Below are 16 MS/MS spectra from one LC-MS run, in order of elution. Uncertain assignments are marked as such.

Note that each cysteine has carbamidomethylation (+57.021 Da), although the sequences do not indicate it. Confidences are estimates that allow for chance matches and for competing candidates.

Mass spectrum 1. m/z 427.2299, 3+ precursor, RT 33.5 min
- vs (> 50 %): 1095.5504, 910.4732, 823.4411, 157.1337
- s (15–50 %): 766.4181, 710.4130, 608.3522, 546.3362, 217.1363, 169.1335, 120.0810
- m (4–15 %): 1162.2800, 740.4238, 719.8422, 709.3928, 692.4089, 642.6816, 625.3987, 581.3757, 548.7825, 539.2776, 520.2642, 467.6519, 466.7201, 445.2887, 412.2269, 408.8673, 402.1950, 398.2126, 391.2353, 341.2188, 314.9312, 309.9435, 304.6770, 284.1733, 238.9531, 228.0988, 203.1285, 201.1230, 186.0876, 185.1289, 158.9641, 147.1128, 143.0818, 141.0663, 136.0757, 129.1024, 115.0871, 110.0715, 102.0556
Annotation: y1 at 147.1128, y4 at 445.2887, y5 at 546.3362, y6 at 709.3928, y7 at 766.4181, y8 at 823.4411, y8++ at 412.2269, y9 at 910.4732, y12 at 1095.5504, b2 at 185.1289, y1-H2O at 129.1024, y12-H2O++ at 539.2776, a2 at 157.1337, internal AA-CO at 115.0871, internal AA at 143.0818, internal GGA at 186.0876, Imm-Y at 136.0757
ID: ALGGASGGYTAARK (prob. 0.99)
Molecular formula: C54H90N18O18

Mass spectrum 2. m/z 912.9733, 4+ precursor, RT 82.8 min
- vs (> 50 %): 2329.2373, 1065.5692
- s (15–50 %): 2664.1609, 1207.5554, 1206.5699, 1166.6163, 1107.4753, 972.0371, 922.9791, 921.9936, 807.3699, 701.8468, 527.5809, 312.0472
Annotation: y16++ at 921.9936, y19++ at 1065.5692, b9 at 1107.4753, b10 at 1206.5699, b12-H2O++ at 701.8468
ID: MFEQRVNSDVLTVSTVNSQDQVTQKPLRDSVK (prob. 0.60)

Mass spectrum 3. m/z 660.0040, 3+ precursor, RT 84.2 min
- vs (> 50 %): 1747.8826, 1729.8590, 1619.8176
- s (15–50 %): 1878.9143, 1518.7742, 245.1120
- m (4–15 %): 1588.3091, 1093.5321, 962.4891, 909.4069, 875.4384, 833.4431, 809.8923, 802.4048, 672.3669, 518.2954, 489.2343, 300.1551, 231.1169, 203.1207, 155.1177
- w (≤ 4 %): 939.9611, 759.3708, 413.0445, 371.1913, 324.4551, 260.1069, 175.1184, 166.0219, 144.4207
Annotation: y1 at 175.1184, y4 at 518.2954, y8 at 962.4891, y13 at 1518.7742, y14 at 1619.8176, y15 at 1747.8826, y16 at 1878.9143, y16++ at 939.9611, b2 at 231.1169, b7 at 759.3708, y15-H2O at 1729.8590, a2 at 203.1207, internal MQ at 260.1069, internal GEL at 300.1551
ID: VMQTGELTRTEVDELTR (prob. 0.99)
Molecular formula: C81H140N24O31S

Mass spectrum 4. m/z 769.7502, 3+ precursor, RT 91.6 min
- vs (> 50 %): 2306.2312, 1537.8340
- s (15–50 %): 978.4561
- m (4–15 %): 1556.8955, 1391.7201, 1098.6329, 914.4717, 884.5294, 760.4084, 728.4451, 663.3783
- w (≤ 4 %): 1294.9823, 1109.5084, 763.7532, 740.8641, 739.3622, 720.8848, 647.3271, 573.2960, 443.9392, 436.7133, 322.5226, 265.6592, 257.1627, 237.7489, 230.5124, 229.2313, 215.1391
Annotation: y6 at 739.3622, y13++ at 740.8641, b6 at 728.4451, b8 at 884.5294, b10 at 1098.6329, y2-H2O at 257.1627, prec-H2O+++ at 763.7532
ID: IVRVPYVGVDKDNLSEFTQK (prob. 0.90)
Molecular formula: C104H167N27O32

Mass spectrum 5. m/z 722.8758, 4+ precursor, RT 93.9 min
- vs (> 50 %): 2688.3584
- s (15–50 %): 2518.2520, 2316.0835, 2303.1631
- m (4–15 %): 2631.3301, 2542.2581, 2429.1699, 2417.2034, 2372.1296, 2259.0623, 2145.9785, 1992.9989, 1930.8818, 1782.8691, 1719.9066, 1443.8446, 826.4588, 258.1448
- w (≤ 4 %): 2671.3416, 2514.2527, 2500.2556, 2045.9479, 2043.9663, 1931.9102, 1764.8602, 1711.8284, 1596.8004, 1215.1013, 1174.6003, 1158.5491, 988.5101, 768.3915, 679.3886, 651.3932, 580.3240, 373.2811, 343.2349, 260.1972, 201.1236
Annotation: y2 at 260.1972, y3 at 373.2811, y14 at 1719.9066, y19 at 2303.1631, y19+++ at 768.3915, y20 at 2417.2034, y21 at 2518.2520, y22 at 2631.3301, y23 at 2688.3584, b2 at 201.1236, b3 at 258.1448, y21-H2O at 2500.2556, y23-NH3 at 2671.3416
ID: SLGITNPEEIDRYSLRQEANNDILK (prob. 0.90)
Molecular formula: C123H202N36O44

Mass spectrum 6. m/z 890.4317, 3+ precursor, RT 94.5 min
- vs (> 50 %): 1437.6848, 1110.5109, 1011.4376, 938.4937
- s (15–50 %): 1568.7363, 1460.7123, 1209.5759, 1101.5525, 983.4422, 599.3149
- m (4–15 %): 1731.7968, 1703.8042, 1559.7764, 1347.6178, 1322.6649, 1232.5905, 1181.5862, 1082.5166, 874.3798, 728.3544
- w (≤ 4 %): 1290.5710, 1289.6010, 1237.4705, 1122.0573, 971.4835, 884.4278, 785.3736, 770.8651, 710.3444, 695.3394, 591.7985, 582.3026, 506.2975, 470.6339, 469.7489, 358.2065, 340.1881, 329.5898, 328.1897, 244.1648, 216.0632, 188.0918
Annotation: y2 at 244.1648, y3 at 358.2065, y6 at 599.3149, y7 at 728.3544, y9 at 938.4937, y9++ at 469.7489, y10 at 1101.5525, y11 at 1232.5905, y12 at 1347.6178, y13 at 1460.7123, y14 at 1559.7764, b9 at 874.3798, b10 at 1011.4376, b11 at 1110.5109, b12 at 1209.5759, b13 at 1322.6649, b14 at 1437.6848, b15 at 1568.7363, b16 at 1731.7968, b18++ at 971.4835, y7-H2O at 710.3444, a10 at 983.4422, a11 at 1082.5166, a12 at 1181.5862, a16 at 1703.8042, prec-H2O+++ at 884.4278, internal PLE at 340.1881
ID: [Gln->pyro-Glu]-QSGGRGQYGHVVIDMYPLEPGSNPK (prob. 0.99)
Molecular formula: C117H177N33O37S

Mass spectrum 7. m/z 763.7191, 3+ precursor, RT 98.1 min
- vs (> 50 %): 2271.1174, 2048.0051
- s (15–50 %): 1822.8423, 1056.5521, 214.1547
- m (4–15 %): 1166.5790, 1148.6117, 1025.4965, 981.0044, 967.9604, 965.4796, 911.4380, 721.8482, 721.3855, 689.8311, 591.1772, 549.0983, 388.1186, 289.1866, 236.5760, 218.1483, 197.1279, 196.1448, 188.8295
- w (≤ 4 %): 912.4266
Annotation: y2 at 218.1483, y3 at 289.1866, y13++ at 721.8482, y17++ at 967.9604, y18 at 2048.0051, a2 at 214.1547
ID: QILLDTYYGRDFTEGEVAAK (prob. 0.90)
Molecular formula: C103H157N25O34

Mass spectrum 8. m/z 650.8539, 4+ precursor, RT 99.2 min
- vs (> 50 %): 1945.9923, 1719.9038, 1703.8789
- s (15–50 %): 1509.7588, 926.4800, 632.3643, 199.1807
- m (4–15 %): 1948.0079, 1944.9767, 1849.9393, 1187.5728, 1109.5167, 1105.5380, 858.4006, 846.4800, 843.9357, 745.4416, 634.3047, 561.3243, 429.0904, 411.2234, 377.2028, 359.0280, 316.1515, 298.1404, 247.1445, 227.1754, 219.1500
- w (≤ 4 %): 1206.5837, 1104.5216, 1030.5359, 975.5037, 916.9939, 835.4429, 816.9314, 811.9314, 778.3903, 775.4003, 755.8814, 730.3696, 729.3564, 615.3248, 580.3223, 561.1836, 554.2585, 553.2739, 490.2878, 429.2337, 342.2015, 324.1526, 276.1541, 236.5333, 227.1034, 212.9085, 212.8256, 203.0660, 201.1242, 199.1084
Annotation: y15 at 1509.7588, y16++ at 811.9314, y17 at 1719.9038, y19 at 1945.9923, b2 at 227.1754, b3 at 342.2015, b4 at 429.2337, y4-NH3++ at 201.1242, b4-H2O at 411.2234, a2 at 199.1807, internal PE-CO at 199.1084, internal DS at 203.0660, internal PE at 227.1034, internal PEA at 298.1404, internal IDS at 316.1515, internal PEP at 324.1526
ID: LIDSIIPEPLGGAHRNPEAMAASLK (prob. 0.90)
Molecular formula: C114H190N32O35S
Apparently also in the isolation window: VFATRAEAEETLAALTEK, 3+, precursor 650.68. Ions: b2 at 247.1445, y2 at 276.1541, y3 at 377.2028, y4 at 490.2878, y5 at 561.3243, y6 at 632.3643, y7 at 745.4416, y16 at 1703.8789

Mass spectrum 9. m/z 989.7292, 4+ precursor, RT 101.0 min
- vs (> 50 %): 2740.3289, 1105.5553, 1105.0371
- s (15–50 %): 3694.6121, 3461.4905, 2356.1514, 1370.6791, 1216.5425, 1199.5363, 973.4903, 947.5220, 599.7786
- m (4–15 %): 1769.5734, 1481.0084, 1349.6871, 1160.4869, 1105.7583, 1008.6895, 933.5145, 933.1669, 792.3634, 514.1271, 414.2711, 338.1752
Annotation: y12 at 1349.6871, y20++ at 1105.0371, y21 at 2356.1514, y24 at 2740.3289, y24++ at 1370.6791, b11 at 1216.5425, b11-NH3 at 1199.5363, b11-H2O++ at 599.7786, b14-NH3++ at 792.3634
ID: QITDGRSNNTEPTWFPDSQTLAFTSDQAGRPQVYK (prob. 0.60)

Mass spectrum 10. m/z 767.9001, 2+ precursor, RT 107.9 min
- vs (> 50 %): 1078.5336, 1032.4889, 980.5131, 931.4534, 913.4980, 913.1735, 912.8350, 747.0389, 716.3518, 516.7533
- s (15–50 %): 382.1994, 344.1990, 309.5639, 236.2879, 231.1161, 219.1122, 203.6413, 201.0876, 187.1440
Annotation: y6 at 716.3518, y8 at 931.4534, y9 at 1078.5336, b2 at 231.1161, b3 at 344.1990
ID: VMLLFTNPTDVER (prob. 0.90)
Molecular formula: C68H111N17O21S

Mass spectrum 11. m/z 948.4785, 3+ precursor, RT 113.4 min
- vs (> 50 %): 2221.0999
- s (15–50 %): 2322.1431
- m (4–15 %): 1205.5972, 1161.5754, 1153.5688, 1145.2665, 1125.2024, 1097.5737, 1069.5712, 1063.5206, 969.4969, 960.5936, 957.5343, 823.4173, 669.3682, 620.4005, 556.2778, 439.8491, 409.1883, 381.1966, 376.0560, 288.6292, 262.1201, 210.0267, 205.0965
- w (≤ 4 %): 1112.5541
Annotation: y11 at 1205.5972, y18++ at 969.4969, y21 at 2221.0999, b2 at 205.0965, b3 at 262.1201, b4 at 409.1883, b21++ at 1097.5737, b22 at 2322.1431, b22++ at 1161.5754
ID: GFGFITPADGSKDVFVHFSAIQGNGFK (prob. 0.90)
Molecular formula: C133H191N33O37
Protein: Cold shock-like protein CspC (cspC, P0A9Y9)
Species: Salmonella typhimurium

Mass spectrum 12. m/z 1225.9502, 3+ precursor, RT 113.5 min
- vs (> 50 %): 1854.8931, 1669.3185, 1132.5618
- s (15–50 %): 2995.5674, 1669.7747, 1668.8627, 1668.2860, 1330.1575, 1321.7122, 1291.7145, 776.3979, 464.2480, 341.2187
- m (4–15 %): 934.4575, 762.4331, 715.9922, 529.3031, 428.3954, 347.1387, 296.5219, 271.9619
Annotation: y4 at 464.2480, y7 at 776.3979, y9 at 934.4575, y11 at 1132.5618, y17 at 1854.8931, y31++ at 1668.2860, b3 at 341.2187
ID: NLIFSSSATVYGDQPKIPYVESFPTGTPQSPYGK (prob. 0.60)

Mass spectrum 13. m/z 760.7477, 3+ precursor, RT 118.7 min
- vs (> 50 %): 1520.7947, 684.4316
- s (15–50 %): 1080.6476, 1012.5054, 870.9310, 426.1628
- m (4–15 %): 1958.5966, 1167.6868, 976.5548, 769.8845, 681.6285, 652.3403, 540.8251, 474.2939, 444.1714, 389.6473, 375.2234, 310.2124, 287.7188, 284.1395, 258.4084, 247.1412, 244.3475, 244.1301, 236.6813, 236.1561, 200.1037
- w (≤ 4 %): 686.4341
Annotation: y3 at 375.2234, y4 at 474.2939, y6 at 684.4316, y9 at 1080.6476, y9++ at 540.8251, y10 at 1167.6868, y16++ at 976.5548, b4 at 444.1714, b4-H2O at 426.1628, b6-H2O at 652.3403, internal AQ at 200.1037, internal PW at 284.1395, internal PLV at 310.2124
ID: EAQDIIWKESPWIPLVVEK (prob. 0.90)
Molecular formula: C108H166N24O30

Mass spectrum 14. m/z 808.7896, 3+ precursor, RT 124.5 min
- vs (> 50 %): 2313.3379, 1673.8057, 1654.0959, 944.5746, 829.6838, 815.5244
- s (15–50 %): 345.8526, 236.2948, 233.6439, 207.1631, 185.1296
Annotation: y7 at 815.5244, y8 at 944.5746, b2 at 185.1296
ID: AIEIKVPDIGTDEVEITEILVK (prob. 0.60)

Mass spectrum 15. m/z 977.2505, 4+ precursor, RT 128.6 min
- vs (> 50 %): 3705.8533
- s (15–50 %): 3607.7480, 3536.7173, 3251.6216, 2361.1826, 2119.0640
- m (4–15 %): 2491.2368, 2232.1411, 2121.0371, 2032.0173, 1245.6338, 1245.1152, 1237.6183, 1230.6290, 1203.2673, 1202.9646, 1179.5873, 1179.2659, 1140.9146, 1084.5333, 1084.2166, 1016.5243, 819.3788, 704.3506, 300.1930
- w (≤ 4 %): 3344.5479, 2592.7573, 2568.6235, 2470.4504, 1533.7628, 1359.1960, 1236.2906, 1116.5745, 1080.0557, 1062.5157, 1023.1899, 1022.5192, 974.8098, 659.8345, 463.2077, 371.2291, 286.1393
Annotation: y3 at 463.2077, y5 at 704.3506, y6 at 819.3788, y16 at 2032.0173, y16++ at 1016.5243, y17 at 2119.0640, y18 at 2232.1411, y18++ at 1116.5745, y19 at 2361.1826, y20++ at 1245.1152, y22++ at 1359.1960, y25+++ at 1022.5192, y27+++ at 1084.2166, y29+++ at 1140.9146, y30+++ at 1179.2659, y32 at 3705.8533, b3 at 300.1930, b4 at 371.2291, b13++ at 659.8345, internal VAD at 286.1393
ID: TVVADGIGQGYKEVQEISPNLRYVIDELDQICQR (prob. 0.90)
Molecular formula: C169H273N47O57S

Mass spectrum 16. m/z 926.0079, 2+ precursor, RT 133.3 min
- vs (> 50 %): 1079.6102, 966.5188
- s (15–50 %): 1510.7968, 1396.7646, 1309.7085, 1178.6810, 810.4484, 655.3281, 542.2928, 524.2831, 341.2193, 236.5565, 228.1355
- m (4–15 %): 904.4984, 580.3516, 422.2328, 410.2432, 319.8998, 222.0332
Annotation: b3 at 341.2193, b12 at 1510.7968
ID: IVQRIAWCQQQVPPK (prob. 0.60)

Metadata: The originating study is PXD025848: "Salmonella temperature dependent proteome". The specimen is from Salmonella enterica subsp. enterica serovar Typhimurium str. 14028S. The study examines how Salmonella Typhimurium adapts its proteome to growth outside the host, combining nutrient-rich (LB) or minimal (PCN) medium with growth temperatures from 8 °C to 37 °C. Whole-cell lysates of wild-type cultures at late-log phase were analysed by label-free quantification, with three biological replicates per condition. Each lower temperature was compared with 37 °C in the same medium. Late-log cells lysed in 9.3 M urea; DTT reduction, iodoacetamide alkylation, LysC/trypsin digestion; nano-LC on PepMap C18 (50 cm, 180 min gradient) with Q Exactive Plus, data-dependent MS/MS, label-free quantification. The sample: strain: 14028s (NCTC 12023); genotype: wild type; material: whole cell lysate; treatment: growth temperature 20 °C; medium: LB medium. Cleavage enzyme: trypsin.